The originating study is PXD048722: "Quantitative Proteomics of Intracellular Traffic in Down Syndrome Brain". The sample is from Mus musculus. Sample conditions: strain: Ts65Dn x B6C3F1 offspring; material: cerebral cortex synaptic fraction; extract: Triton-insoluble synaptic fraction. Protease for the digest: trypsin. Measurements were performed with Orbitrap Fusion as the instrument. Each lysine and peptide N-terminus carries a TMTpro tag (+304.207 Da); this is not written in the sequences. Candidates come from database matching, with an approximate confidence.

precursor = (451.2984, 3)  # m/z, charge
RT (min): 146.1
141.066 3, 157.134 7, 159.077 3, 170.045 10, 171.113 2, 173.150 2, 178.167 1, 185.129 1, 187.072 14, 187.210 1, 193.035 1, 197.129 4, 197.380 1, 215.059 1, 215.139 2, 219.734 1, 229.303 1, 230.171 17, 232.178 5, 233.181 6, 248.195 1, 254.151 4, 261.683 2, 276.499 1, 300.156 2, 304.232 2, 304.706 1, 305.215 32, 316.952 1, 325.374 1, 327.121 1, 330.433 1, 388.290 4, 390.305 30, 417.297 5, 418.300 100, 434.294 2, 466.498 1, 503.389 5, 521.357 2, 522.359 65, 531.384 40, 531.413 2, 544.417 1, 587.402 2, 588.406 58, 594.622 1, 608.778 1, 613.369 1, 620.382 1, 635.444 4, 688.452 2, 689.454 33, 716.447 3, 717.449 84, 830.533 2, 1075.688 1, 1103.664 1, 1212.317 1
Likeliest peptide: LIGELAK
Probability correct: 75%
Competing matches: LLADLAK (confidence 5%)
More than one peptide fits the precursor and some of the fragments.
Precursor neutral mass: 1350.873 Da
Matched peaks for the first candidate: int(LA-28) (157.13) | int(GE-28) (159.08) | int(IG) (171.11) | int(LA) (185.13) | int(GE) (187.07) | y2^2 (261.68) | int(IGE) (300.16) | intact tag (305.22) | a1 (390.31) | b1 (418.30) | y1-17 (434.29) | a2 (503.39) | y2 (522.36) | b2 (531.38) | b3 (588.41) | y3 (635.44) | a4 (689.45) | b4 (717.45) | b5 (830.53)